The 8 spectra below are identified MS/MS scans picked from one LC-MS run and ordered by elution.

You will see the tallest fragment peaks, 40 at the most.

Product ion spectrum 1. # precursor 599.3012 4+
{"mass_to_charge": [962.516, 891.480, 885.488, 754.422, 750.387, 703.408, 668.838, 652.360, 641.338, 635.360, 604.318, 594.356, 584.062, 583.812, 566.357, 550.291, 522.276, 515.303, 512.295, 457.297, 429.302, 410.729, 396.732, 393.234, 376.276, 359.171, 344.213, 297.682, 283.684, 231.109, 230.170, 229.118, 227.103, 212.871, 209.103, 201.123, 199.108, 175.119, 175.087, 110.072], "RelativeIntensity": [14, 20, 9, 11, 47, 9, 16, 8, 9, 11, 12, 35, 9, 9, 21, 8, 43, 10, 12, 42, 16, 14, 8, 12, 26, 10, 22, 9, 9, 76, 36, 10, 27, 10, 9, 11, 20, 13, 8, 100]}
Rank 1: (tmt)-YEIDLDTSEHAHLEHISR (prob. 0.99)
Cleavages seen: 11 of 17
Assigned peaks: y1 +R = 175.119, y4 +HIS = 512.295, y5 +E = 641.338, y6 +L = 754.422, y7 +H = 891.480, y8 +A = 962.516, y9(2+) +H = 550.291, b1 +(tmt)-Y = 393.234, b2 +E = 522.276, b3 +I = 635.360, b4 +D = 750.387, immonium H = 110.072, tag ion = 230.170

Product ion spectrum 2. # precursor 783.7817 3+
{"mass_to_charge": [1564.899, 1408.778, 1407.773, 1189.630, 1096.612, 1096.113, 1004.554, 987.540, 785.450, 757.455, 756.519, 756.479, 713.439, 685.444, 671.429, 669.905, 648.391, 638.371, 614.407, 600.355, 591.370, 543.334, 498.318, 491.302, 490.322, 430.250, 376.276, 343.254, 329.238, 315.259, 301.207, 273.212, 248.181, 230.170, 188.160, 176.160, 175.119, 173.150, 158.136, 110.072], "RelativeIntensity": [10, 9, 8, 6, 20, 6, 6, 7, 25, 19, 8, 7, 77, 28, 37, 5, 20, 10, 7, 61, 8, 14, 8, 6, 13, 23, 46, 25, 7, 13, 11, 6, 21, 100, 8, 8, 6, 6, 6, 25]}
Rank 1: (tmt)-LFTGHPETLEK(tmt)FDK(tmt) (prob. 0.99)
Cleavages seen: 10 of 13
Assigned peaks: y1 +K(tmt) = 376.276, y2 +D = 491.302, y3 +F = 638.371, y4(2+) +K(tmt) = 498.318, y7(2+) +TLE = 669.905, y9 +PE = 1564.899, b1 +(tmt)-L = 343.254, b2 +F = 490.322, b3 +T = 591.370, b4 +G = 648.391, b5 +H = 785.450, b13(2+) = 987.540, a1 = 315.259, a5 = 757.455, immonium H = 110.072, tag ion = 230.170

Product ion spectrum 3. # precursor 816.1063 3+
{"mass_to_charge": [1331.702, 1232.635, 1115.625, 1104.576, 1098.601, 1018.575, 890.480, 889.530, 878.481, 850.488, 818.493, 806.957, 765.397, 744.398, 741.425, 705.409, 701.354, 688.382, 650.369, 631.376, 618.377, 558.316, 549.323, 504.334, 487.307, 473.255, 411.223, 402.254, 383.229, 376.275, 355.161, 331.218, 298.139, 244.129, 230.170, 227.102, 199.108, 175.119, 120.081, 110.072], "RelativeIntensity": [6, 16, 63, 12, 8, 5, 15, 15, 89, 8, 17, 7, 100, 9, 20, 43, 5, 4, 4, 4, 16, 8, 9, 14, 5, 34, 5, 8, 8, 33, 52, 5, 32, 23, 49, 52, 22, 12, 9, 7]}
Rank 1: (tmt)-TAFTDLPEQVPEAISNQK(tmt) (prob. 0.99)
Cleavages seen: 16 of 17
Assigned peaks: y1 +K(tmt) = 376.275, y2 +Q = 504.334, y3 +N = 618.377, y4 +S = 705.409, y5 +I = 818.493, y6 +A = 889.530, y7 +E = 1018.575, y8 +P = 1115.625, y8(2+) = 558.316, b1 +(tmt)-T = 331.218, b2 +A = 402.254, b3 +F = 549.323, b4 +T = 650.369, b5 +D = 765.397, b6 +L = 878.481, b8 +PE = 1104.576, b9 +Q = 1232.635, b10 +V = 1331.702, y2-NH3 = 487.307, y4-NH3 = 688.382, y8-NH3 = 1098.601, a6 = 850.488, PE-CO internal = 199.108, PE internal = 227.102, PEA internal = 298.139, PEQ internal = 355.161, PEAI internal = 411.223, immonium F = 120.081, tag ion = 230.170

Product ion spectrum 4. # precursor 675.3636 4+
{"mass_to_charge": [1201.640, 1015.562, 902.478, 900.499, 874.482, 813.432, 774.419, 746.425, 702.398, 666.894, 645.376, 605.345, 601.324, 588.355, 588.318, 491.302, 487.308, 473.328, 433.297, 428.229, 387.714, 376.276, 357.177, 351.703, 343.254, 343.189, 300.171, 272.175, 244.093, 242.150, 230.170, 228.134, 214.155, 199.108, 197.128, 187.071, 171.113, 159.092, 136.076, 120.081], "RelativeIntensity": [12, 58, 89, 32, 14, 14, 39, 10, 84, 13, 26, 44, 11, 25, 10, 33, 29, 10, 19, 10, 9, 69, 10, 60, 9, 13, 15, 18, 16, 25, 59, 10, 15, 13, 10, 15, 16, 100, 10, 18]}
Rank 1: (tmt)-TGVTGEQIWLQINEPTPNDK(tmt) (prob. 0.99)
Cleavages seen: 12 of 19
Assigned peaks: y1 +K(tmt) = 376.276, y2 +D = 491.302, y3 +N = 605.345, y4 +P = 702.398, y4(2+) = 351.703, y6 +PT = 900.499, b3 +(tmt)-TGV = 487.308, b4 +T = 588.355, b5 +G = 645.376, b6 +E = 774.419, b7 +Q = 902.478, b8 +I = 1015.562, b9 +W = 1201.640, y3-NH3 = 588.318, y4-NH3(2+) = 343.189, a6 = 746.425, a7 = 874.482, PT-CO internal = 171.113, GE internal = 187.071, PT internal = 199.108, QI-CO internal = 214.155, IN internal = 228.134, QI internal = 242.150, NE internal = 244.093, IW-CO internal = 272.175, IW internal = 300.171, INE internal = 357.177, QIW internal = 428.229, immonium W = 159.092, tag ion = 230.170

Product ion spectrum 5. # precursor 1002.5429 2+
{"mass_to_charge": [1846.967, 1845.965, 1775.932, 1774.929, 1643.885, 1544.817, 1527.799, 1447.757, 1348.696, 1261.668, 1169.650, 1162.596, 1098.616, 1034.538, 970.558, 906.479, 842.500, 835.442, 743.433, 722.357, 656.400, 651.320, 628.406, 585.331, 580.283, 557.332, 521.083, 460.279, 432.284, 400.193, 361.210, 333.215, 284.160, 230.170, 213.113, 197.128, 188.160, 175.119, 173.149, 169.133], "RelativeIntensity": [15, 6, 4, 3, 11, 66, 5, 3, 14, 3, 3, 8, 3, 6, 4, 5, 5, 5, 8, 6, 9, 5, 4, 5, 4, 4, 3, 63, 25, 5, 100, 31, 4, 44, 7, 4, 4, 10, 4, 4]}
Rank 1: (tmt)-MVPVSVQQALAAYNQR (prob. 0.99)
Cleavages seen: 13 of 15
Assigned peaks: y1 +R = 175.119, y4 +YNQ = 580.283, y5 +A = 651.320, y6 +A = 722.357, y7 +L = 835.442, y8 +A = 906.479, y9 +Q = 1034.538, y10 +Q = 1162.596, y11 +V = 1261.668, y12 +S = 1348.696, y13 +V = 1447.757, y14 +P = 1544.817, y15 +V = 1643.885, b1 +(tmt)-M = 361.210, b2 +V = 460.279, b3 +P = 557.332, b4 +V = 656.400, b5 +S = 743.433, b6 +V = 842.500, b7 +Q = 970.558, b8 +Q = 1098.616, b9 +A = 1169.650, y3-NH3 = 400.193, y14-NH3 = 1527.799, a1 = 333.215, a2 = 432.284, a4 = 628.406, VP-CO internal = 169.133, VP internal = 197.128, PVS internal = 284.160, tag ion = 230.170

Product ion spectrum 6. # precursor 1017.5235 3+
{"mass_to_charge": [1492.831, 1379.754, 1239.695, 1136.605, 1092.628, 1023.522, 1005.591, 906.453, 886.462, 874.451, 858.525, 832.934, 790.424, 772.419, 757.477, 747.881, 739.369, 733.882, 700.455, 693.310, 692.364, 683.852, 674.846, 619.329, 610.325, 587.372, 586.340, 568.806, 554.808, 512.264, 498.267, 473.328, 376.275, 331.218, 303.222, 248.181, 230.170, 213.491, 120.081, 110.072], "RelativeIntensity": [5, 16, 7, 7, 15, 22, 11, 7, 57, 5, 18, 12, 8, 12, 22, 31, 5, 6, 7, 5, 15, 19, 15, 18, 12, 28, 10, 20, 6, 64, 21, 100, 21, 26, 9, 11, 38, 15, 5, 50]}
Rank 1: (tmt)-TPGTWNHITEQIGM(ox)FSFTGLNPK(tmt) (prob. 0.99)
Cleavages seen: 19 of 22
Assigned peaks: y1 +K(tmt) = 376.275, y2 +P = 473.328, y3 +N = 587.372, y4 +L = 700.455, y5 +G = 757.477, y6 +T = 858.525, y7 +F = 1005.591, y8 +S = 1092.628, y9 +F = 1239.695, b1 +(tmt)-T = 331.218, b4 +PGT = 586.340, b5 +W = 772.419, b6 +N = 886.462, b7 +H = 1023.522, b7(2+) = 512.264, b8 +I = 1136.605, b8(2+) = 568.806, b9(2+) +T = 619.329, b10(2+) +E = 683.852, b11(2+) +Q = 747.881, b13(2+) +IG = 832.934, b14(2+) +M(ox) = 906.453, y11-CH4SO = 1379.754, y12-CH4SO = 1492.831, b9-H2O(2+) = 610.325, b10-H2O(2+) = 674.846, b11-NH3(2+) = 739.369, a1 = 303.222, PGTWNH internal = 693.310, immonium H = 110.072, immonium F = 120.081, tag ion = 230.170

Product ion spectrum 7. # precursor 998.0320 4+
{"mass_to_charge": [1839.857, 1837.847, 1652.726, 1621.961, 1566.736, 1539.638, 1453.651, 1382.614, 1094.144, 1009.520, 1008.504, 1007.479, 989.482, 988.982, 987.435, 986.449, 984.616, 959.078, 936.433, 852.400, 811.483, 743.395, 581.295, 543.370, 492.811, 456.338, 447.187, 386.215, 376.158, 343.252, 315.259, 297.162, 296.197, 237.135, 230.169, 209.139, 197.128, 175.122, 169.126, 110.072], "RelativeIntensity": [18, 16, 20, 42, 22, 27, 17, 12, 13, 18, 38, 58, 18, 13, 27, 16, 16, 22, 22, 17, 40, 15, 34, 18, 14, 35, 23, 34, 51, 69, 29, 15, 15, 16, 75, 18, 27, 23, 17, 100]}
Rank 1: (tmt)-MGYPEEAPYDAIHVGAAAPVVPQALLDQLK(tmt)PGGR (prob. 0.90)
Cleavages seen: 12 of 33
Assigned peaks: y4 = 386.215, y7 +QLK(tmt) = 984.616, y7(2+) = 492.811, y13 = 1621.961, y13(2+) = 811.483, y16(2+) +PVV = 959.078, y20(2+) = 1094.144, b3 +(tmt)-MGY = 581.295, b6 +PEE = 936.433, b7 +A = 1007.479, b10 +PYD = 1382.614, b11 +A = 1453.651, b12 +I = 1566.736, b13(2+) +H = 852.400, PV internal = 197.128, HV-CO internal = 209.139, HV internal = 237.135, PVV internal = 296.197, GYPE internal = 447.187, immonium H = 110.072, tag ion = 230.169

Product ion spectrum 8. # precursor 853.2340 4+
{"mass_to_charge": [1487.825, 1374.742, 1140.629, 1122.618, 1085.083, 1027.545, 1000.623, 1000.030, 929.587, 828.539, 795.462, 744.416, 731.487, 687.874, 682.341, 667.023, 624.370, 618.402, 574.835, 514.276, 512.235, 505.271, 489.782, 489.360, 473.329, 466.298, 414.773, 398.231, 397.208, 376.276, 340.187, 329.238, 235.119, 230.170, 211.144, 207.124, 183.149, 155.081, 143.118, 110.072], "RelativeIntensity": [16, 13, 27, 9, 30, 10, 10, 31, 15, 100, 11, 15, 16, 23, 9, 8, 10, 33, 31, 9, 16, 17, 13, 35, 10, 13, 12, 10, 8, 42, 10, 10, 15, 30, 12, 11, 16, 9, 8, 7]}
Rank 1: (tmt)-VHITDMTLPHLPGLEDLGIQATPLELK(tmt) (prob. 0.99)
Cleavages seen: 16 of 26
Assigned peaks: y1 +K(tmt) = 376.276, y2 +L = 489.360, y3 +E = 618.402, y4 +L = 731.487, y5 +P = 828.539, y5(2+) = 414.773, y6 +T = 929.587, y7 +A = 1000.623, b1 +(tmt)-V = 329.238, b2 +H = 466.298, b5 +ITD = 795.462, b5(2+) = 398.231, b7 +MT = 1027.545, b7(2+) = 514.276, b8 +L = 1140.629, b10 +PH = 1374.742, b10(2+) = 687.874, b11 +L = 1487.825, b11(2+) = 744.416, b16(2+) = 1000.030, b16(3+) = 667.023, b18(2+) +LG = 1085.083, b7-H2O(2+) = 505.271, b8-H2O = 1122.618, PG internal = 155.081, LP-CO internal = 183.149, PH-CO internal = 207.124, LP internal = 211.144, PH internal = 235.119, PLE internal = 340.187, PGLE internal = 397.208, PGLED internal = 512.235, immonium H = 110.072, tag ion = 230.170

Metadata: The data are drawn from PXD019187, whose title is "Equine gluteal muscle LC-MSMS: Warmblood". Organism(s): Equus caballus. Snap-frozen gluteal muscle in RIPA buffer; FASP trypsin digest; C18 desalting; TMT10 labelling, pooled; OFFGEL fractionation into 12 fractions; EASY-nLC 1200 C18 nano-LC; Q Exactive HF-X, top 20 HCD. Recorded for this sample: strain: Warmblood; material: gluteus medius muscle; mixed groups: myofibrillar myopathy and control horses in one TMT10 set; extract: RIPA buffer protein extract, tryptic peptides. The proteins were cleaved with trypsin.